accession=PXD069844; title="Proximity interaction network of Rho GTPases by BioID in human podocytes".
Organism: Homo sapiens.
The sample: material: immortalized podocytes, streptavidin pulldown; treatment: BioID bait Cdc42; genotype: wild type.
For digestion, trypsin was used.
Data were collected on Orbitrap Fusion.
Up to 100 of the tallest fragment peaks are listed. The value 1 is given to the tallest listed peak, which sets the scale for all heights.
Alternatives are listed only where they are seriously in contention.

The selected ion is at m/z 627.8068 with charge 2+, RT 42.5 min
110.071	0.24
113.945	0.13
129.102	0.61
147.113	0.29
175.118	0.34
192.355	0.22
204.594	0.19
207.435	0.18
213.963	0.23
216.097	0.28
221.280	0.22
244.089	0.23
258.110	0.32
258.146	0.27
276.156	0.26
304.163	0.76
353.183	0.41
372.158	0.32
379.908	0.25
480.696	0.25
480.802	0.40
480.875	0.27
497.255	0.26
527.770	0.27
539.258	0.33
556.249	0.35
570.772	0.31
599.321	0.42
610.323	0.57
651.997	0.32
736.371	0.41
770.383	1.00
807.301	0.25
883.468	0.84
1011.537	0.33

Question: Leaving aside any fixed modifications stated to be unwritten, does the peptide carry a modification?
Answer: Negative.

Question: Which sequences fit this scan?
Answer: NEQLTLHDER
Chance of being right: 99%

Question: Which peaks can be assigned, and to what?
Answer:
110.071 → imm. H
175.118 → y1
216.097 → a2
244.089 → b2
258.110 → EQ internal
304.163 → y2
372.158 → b3
497.255 → y8-H2O²⁺
556.249 → y4
770.383 → y6
883.468 → y7
1011.537 → y8

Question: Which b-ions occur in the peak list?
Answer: b2 and b3.